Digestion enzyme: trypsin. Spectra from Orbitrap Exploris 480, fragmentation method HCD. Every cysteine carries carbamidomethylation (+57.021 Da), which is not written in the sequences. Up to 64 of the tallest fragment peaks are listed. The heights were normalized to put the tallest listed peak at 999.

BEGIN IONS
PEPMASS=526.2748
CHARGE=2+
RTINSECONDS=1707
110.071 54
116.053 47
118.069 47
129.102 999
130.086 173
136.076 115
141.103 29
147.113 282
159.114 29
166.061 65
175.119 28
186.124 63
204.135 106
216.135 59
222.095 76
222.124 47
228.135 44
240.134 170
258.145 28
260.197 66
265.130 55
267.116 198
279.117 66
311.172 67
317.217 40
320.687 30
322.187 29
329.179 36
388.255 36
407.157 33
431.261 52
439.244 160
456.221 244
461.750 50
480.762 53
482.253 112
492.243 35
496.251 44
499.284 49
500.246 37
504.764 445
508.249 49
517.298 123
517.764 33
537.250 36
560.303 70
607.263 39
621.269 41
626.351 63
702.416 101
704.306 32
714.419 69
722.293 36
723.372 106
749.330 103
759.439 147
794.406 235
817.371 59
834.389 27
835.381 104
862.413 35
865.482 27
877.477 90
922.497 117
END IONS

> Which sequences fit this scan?
EKAYENLGK
Certainty: confident, 99%
Could also be: nothing close

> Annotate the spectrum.
129.102 [y1-H2O], 130.086 [y1-NH3], 136.076 [imm. Y], 147.113 [y1], 186.124 [y2-H2O], 204.135 [y2], 216.135 [y4^2], 240.134 [b2-H2O], 258.145 [b2], 311.172 [b3-H2O], 317.217 [y3], 329.179 [b3], 407.157 [internal YEN], 431.261 [y4], 461.750 [y8^2], 492.243 [b4], 517.764 [parent-NH3^2], 560.303 [y5], 723.372 [y6], 794.406 [y7], 922.497 [y8]

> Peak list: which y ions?
y1, y2, y3, y4, y5, y6, y7 and y8.

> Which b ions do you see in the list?
b2, b3 and b4.